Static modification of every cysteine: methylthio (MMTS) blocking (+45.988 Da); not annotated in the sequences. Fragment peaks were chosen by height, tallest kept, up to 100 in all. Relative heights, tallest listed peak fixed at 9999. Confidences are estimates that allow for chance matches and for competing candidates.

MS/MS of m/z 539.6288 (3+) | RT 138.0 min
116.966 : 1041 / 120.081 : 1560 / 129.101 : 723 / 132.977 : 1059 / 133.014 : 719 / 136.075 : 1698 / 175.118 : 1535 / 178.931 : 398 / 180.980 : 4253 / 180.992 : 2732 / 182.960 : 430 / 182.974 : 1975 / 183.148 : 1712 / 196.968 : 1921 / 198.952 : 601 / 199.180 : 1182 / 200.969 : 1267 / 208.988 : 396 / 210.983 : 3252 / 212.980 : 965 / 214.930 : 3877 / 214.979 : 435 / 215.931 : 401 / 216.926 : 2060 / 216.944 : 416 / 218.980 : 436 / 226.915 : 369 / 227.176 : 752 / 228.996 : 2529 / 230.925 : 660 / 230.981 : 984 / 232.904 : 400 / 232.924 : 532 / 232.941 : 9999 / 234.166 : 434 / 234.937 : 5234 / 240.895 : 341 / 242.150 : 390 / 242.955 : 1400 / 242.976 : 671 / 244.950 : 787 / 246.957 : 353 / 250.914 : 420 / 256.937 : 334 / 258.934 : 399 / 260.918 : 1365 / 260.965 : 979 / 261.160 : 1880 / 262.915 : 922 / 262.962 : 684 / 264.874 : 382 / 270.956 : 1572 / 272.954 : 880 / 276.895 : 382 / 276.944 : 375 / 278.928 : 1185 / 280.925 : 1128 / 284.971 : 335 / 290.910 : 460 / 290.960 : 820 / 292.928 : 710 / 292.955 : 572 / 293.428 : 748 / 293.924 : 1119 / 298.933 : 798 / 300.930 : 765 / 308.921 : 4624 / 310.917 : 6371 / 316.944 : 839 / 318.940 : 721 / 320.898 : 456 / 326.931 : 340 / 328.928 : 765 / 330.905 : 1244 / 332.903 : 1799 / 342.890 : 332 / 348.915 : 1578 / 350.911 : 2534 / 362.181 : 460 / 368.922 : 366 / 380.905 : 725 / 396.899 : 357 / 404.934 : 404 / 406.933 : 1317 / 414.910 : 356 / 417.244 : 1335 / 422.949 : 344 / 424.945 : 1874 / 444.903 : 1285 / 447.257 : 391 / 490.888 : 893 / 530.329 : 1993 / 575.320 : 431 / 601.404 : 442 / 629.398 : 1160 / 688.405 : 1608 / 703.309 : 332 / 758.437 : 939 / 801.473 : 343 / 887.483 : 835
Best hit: LITTDSVEEVILER 90%
Modifications: none
Molecular formula: C70H121N17O26
Calculated mass: 1615.8669 Da
Explained intensity: 8%
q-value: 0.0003
Protein: Nuclear protein STH1/NPS1 (STH1, P32597)
Organism: Saccharomyces cerevisiae
Neutral mass: 1615.865 Da
Annotated peaks:
m/z 175.12: y1
m/z 199.18: a2
m/z 227.18: b2
m/z 417.24: y3
m/z 530.33: y4
m/z 629.40: y5
m/z 758.44: y6
m/z 887.48: y7

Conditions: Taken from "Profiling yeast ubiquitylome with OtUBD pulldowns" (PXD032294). Sample from Saccharomyces cerevisiae. Sample conditions: material: whole cell lysate, affinity pulldown eluate; medium: YPD; time: mid-exponential phase. Digestion protease: trypsin. Acquisition instrument: Q Exactive.